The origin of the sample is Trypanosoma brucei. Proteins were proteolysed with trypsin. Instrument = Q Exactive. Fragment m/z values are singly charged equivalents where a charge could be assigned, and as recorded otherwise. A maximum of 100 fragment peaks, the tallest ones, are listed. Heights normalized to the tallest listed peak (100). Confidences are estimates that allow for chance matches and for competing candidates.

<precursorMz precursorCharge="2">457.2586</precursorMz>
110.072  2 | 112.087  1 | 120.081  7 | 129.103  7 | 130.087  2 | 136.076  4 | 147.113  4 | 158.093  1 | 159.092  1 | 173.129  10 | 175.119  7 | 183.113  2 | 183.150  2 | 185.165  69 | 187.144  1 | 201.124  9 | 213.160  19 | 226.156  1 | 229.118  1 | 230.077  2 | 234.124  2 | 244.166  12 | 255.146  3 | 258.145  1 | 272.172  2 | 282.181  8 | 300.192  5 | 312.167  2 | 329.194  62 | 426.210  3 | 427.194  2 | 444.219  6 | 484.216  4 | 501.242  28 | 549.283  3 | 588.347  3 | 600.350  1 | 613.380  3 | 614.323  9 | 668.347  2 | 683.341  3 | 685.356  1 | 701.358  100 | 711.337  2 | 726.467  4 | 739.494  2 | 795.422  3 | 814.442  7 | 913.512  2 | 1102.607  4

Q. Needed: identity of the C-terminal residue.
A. Arginine, written R.

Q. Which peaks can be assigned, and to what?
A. 112.087 imm. R-NH3, 158.093 y1-NH3+, 173.129 int(IS-CO), 175.119 y1+, 183.113 int(IS-H2O), 185.165 a2+, 201.124 int(IS), 213.160 b2+, 230.077 int(GN[Deamidated]G), 255.146 y2-NH3+, 258.145 int(SIG), 272.172 y2+, 282.181 b3-H2O+, 300.192 b3+, 312.167 y3-NH3+, 329.194 y3+, 426.210 y4-H2O+, 427.194 y4-NH3+, 444.219 y4+, 484.216 y5-NH3+, 501.242 y5+, 614.323 y6+, 701.358 y7+, 814.442 y8+, 913.512 precursor+

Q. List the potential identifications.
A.
1) VISIGN[Deamidated]GPR, probability 99%

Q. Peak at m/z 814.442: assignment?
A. m/z 814.442 = y8+; the last 8 residues (ISIGNGPR), charge 1+.

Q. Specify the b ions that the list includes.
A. b2 and b3.

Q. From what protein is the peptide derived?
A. Adenylosuccinate synthetase (Tb11.02.1120, Q386E7), residues 585 to 593.

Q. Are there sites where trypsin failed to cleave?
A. Count: 0.